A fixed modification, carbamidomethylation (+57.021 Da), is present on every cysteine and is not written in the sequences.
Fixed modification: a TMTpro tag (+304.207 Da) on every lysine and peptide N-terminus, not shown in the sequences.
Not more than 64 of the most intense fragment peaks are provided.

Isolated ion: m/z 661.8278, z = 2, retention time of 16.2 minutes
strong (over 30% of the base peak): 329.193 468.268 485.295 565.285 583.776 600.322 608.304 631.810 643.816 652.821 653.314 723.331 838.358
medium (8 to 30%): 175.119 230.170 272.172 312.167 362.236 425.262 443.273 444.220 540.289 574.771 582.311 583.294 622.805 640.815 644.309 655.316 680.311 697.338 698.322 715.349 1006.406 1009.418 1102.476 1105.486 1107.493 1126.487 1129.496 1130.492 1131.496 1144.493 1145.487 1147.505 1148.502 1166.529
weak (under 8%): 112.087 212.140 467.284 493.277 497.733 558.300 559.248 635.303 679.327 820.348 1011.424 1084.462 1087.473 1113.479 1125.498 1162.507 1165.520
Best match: GMDDDRGPR [0.99]
Modifications: only the fixed ones
Elemental formula: C46[13C]7H88N16[15N]2O19S
Theoretical neutral mass: 1321.6369 Da
Error: +3.1 ppm
Intensity explained: 54%
Backbone bonds with an ion: 8 of 8
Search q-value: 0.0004
Protein's organism: Homo sapiens
Measured neutral mass: 1321.641 Da
Order not fixed by the main ion series: none
Fragment assignments: 175.119 [y1] | 272.172 [y2] | 329.193 [y3] | 485.295 [y4] | 600.322 [y5] | 715.349 [y6] | 362.236 [b1] | 493.277 [b2] | 608.304 [b3] | 723.331 [b4] | 838.358 [b5] | 497.733 [b6²⁺] | 574.771 [b8²⁺] | 312.167 [y3-NH3] | 467.284 [y4-H2O] | 468.268 [y4-NH3] | 582.311 [y5-H2O] | 583.294 [y5-NH3] | 697.338 [y6-H2O] | 698.322 [y6-NH3] | 820.348 [b5-H2O] | 652.821 [precursor-H2O²⁺] | 653.314 [precursor-NH3²⁺] | 112.087 [Imm-R-NH3]

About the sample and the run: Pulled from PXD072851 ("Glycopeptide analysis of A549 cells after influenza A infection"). Sample conditions: organism: Homo sapiens; influenza A virus; strain: A549; material: cells; fraction: F13. Proteins were cut into peptides with trypsin. The fragments were produced by HCD.